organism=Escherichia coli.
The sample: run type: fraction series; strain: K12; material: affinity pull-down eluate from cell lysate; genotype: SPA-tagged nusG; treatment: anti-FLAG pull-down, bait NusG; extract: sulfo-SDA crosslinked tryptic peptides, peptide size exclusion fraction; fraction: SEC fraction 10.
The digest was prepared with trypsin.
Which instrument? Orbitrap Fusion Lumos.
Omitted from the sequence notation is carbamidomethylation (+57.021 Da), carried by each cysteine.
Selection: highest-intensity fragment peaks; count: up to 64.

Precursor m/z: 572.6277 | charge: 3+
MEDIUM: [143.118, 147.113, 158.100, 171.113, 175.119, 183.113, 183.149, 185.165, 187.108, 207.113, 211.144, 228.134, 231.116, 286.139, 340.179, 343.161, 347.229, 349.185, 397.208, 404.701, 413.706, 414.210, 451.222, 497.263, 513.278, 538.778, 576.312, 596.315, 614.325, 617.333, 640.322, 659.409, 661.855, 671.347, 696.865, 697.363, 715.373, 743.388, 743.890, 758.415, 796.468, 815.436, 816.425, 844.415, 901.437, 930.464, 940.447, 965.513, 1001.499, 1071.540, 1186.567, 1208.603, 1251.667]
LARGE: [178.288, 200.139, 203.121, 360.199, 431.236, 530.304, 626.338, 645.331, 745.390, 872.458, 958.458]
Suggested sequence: RQEVTTEGGLDVAGQR
How sure: 99%
Modified residues: none
Mass error: +0.8 ppm
Intensity explained: 59%
Taxon: Escherichia coli
Neutral mass: 1714.861 Da
Peak assignments: 143.118 is int. GL-CO | 171.113 is int. GL | 175.119 is y1+ | 228.134 is int. GGL | 286.139 is int. GLD | 343.161 is int. GGLD | 349.185 is b6-H2O++ | 360.199 is y3+ | 413.706 is b7-H2O++ | 414.210 is b3+ | 431.236 is y4+ | 451.222 is b8++ | 513.278 is b4+ | 530.304 is y5+ | 596.315 is b5-H2O+ | 614.325 is b5+ | 645.331 is y6+ | 697.363 is b6-H2O+ | 715.373 is b6+ | 758.415 is y7+ | 815.436 is y8+ | 816.425 is a7+ | 844.415 is b7+ | 872.458 is y9+ | 901.437 is b8+ | 930.464 is a9+ | 940.447 is b9-H2O+ | 958.458 is b9+ | 1001.499 is y10+ | 1071.540 is b10+ | 1186.567 is b11+